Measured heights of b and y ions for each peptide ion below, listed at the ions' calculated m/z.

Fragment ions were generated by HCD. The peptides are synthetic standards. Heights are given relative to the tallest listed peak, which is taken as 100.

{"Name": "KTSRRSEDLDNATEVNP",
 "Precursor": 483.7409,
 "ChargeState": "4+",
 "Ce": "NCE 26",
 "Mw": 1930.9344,
 "peakList": [[802.3871, 100, "b14++"], [116.0706, 98, "y1+"], [651.8235, 80, "b11++"], [594.8020, 44, "b10++"], [687.3420, 32, "b12++"], [851.9214, 30, "b15++"], [434.8847, 15, "b11+++"], [737.8658, 15, "b13++"], [230.1135, 14, "y2+"], [396.8704, 9, "b10+++"], [535.2606, 8, "b14+++"], [480.7465, 7, "b8++"], [492.2463, 7, "b13+++"], [458.5638, 6, "b12+++"], [559.2722, 4, "y5+"], [568.2833, 4, "b15+++"], [329.1819, 2, "y3+"]]}

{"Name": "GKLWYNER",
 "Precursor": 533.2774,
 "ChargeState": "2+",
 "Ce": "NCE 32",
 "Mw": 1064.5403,
 "peakList": [[767.3471, 100, "y5+"], [880.4312, 82, "y6+"], [581.2678, 54, "y4+"], [186.1237, 51, "b2+"], [299.2078, 24, "b3+"], [175.1190, 12, "y1+"], [418.2045, 11, "y3+"], [504.7667, 6, "y7++"], [485.2871, 4, "b4+"], [304.1616, 2, "y2+"]]}

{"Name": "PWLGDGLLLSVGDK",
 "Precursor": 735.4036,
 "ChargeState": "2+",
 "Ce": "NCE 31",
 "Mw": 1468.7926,
 "peakList": [[284.1393, 100, "b2+"], [1186.6677, 70, "y12+"], [1073.5837, 64, "y11+"], [505.2617, 28, "y5+"], [901.5353, 20, "y9+"], [618.3457, 17, "y6+"], [397.2234, 15, "b3+"], [731.4298, 13, "y7+"], [319.1612, 12, "y3+"], [1372.7471, 12, "y13+"], [1016.5623, 10, "y10+"], [418.2296, 8, "y4+"], [147.1128, 6, "y1+"], [454.2449, 4, "b4+"], [739.3774, 4, "b7+"], [686.8772, 3, "y13++"], [844.5139, 3, "y8+"], [852.4614, 3, "b8+"], [262.1397, 2, "y2+"], [626.2933, 2, "b6+"]]}

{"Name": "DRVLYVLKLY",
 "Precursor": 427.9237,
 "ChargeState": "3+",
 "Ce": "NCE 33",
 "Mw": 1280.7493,
 "peakList": [[484.2878, 100, "b4+"], [647.3511, 76, "b5+"], [371.2037, 41, "b3+"], [536.3442, 31, "y4+"], [423.2602, 28, "y3+"], [272.1353, 24, "b2+"], [295.1652, 12, "y2+"], [182.0812, 8, "y1+"], [635.4127, 8, "y5+"], [746.4196, 5, "b6+"], [268.6758, 2, "y4++"], [318.2100, 2, "y5++"], [550.8450, 1, "b9++"], [798.4760, 1, "y6+"], [859.5036, 1, "b7+"]]}

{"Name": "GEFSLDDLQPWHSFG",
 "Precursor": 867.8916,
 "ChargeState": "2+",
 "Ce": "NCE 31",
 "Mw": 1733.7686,
 "peakList": [[730.3307, 100, "y6+"], [447.1987, 38, "y4+"], [1201.5272, 26, "y10+"], [187.0713, 19, "b2+"], [334.1397, 13, "b3+"], [1086.5004, 11, "y9+"], [1314.6113, 11, "y11+"], [1401.6433, 11, "y12+"], [971.4734, 7, "y8+"], [633.2780, 6, "y5+"], [858.3893, 6, "y7+"], [223.1077, 5, "y2+"], [764.3098, 5, "b7+"], [877.3938, 5, "b8+"], [534.2559, 4, "b5+"], [649.2828, 4, "b6+"], [1005.4524, 4, "b9+"], [839.3808, 2, "y14++"], [1548.7118, 2, "y13+"], [310.1397, 1, "y3+"]]}

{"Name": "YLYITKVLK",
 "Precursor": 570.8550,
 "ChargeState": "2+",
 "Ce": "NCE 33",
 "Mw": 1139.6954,
 "peakList": [[864.5553, 100, "y7+"], [277.1547, 56, "b2+"], [701.4920, 41, "y6+"], [588.4079, 36, "y5+"], [432.7813, 17, "y7++"], [977.6394, 15, "y8+"], [440.2180, 12, "b3+"], [147.1128, 9, "y1+"], [260.1969, 9, "y2+"], [359.2653, 9, "y3+"], [487.3603, 9, "y4+"], [489.3233, 6, "y8++"], [881.5131, 3, "b7+"], [994.5972, 2, "b8+"]]}

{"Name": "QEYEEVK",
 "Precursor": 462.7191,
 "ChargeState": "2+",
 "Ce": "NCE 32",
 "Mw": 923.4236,
 "peakList": [[147.1128, 100, "y1+"], [246.1812, 95, "y2+"], [667.3297, 90, "y5+"], [504.2664, 59, "y4+"], [375.2238, 35, "y3+"], [334.1685, 27, "y5++"], [796.3723, 11, "y6+"], [258.1085, 7, "b2+"]]}

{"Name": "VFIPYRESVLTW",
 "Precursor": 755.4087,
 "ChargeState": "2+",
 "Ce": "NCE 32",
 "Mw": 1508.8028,
 "peakList": [[247.1441, 100, "b2+"], [1150.5891, 94, "y9+"], [306.1448, 52, "y2+"], [205.0972, 41, "y1+"], [1204.6725, 24, "b10+"], [1091.5884, 20, "b9+"], [1263.6732, 9, "y10+"], [992.5200, 8, "b8+"], [1305.7201, 8, "b11+"], [1053.5364, 5, "y8+"], [360.2282, 4, "b3+"], [575.7982, 3, "y9++"], [776.4454, 2, "b6+"], [890.4730, 2, "y7+"], [905.4880, 2, "b7+"]]}